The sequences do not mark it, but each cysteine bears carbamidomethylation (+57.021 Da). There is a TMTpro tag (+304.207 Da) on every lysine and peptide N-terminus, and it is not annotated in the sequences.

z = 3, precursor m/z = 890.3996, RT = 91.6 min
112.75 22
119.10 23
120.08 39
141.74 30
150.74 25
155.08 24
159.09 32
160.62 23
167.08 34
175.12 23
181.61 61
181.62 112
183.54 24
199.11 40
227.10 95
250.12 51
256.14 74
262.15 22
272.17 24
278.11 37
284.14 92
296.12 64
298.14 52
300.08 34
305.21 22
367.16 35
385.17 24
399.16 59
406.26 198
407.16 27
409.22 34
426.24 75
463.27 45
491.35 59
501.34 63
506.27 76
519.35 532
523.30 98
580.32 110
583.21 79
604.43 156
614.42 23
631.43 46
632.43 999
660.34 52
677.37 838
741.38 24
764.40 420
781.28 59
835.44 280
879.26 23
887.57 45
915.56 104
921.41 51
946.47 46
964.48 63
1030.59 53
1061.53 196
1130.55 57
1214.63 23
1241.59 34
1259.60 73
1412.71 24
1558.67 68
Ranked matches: {"TLLPWDS(ph)DES(ph)PEASPGPPGPR": "99%"}
Monoisotopic mass: 2668.1784 Da
Precursor error: -0.5 ppm
Explained intensity: 83%
Backbone bonds with an ion: 15 of 20
From protein: Histone-lysine N-methyltransferase 2B (KMT2B, Q9UMN6)
Order not shown by the fragments: P4-W5, S7-S10, P18-G19
Annotated peaks: [(175.12, "y1"), (272.17, "y2"), (426.24, "y4"), (523.30, "y5"), (262.15, "y5++"), (580.32, "y6"), (677.37, "y7"), (764.40, "y8"), (835.44, "y9"), (964.48, "y10"), (1061.53, "y11"), (406.26, "b1"), (519.35, "b2"), (632.43, "b3"), (915.56, "b5"), (1030.59, "b6"), (409.22, "y4-NH3"), (506.27, "y5-NH3"), (660.34, "y7-NH3"), (946.47, "y10-H2O"), (1130.55, "y12-H3PO4"), (1259.60, "y13-H3PO4"), (501.34, "b2-H2O"), (614.42, "b3-H2O"), (1214.63, "b8-H3PO4"), (491.35, "a2"), (604.43, "a3"), (887.57, "a5"), (155.08, "int PG"), (199.11, "int PE-CO"), (227.10, "int PE"), (256.14, "int PW-CO"), (284.14, "int PW"), (298.14, "int PEA"), (385.17, "int PEAS"), (399.16, "int PWD"), (159.09, "imm(W)"), (305.21, "intact tag")]

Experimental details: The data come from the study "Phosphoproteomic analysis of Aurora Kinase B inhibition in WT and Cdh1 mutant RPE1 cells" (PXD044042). Sample organism: Homo sapiens. Recorded for this sample: strain: RPE1; material: cells; tmt mix: wild type and Cdh1 mutant, barasertib and untreated. Digested with trypsin. For these measurements the instrument was Orbitrap Eclipse and fragmentation was done by HCD.